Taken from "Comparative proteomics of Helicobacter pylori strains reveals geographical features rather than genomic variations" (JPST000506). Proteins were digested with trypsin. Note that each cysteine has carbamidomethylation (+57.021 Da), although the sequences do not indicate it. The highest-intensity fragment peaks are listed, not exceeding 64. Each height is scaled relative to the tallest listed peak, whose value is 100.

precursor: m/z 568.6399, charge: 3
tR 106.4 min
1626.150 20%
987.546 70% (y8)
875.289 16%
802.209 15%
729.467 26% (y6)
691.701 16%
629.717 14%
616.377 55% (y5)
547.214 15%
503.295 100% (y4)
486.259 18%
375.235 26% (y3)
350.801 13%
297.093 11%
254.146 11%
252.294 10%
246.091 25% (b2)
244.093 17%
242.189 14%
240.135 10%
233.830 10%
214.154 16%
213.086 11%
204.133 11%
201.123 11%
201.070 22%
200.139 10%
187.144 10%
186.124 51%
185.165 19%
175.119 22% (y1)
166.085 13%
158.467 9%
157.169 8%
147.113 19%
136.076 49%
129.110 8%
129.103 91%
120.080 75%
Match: MNETLKEELLQSIR [99%]
PTMs: none | Monoisotopic mass: 1702.8924 Da | Mass error: +3.2 ppm | Matched intensity: 34% | Backbone bonds with an ion: 7 of 13 | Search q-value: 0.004 | Neutral mass: 1702.898 Da | Residues whose order the peaks leave open: M1-N2, E3-K6, S12-I13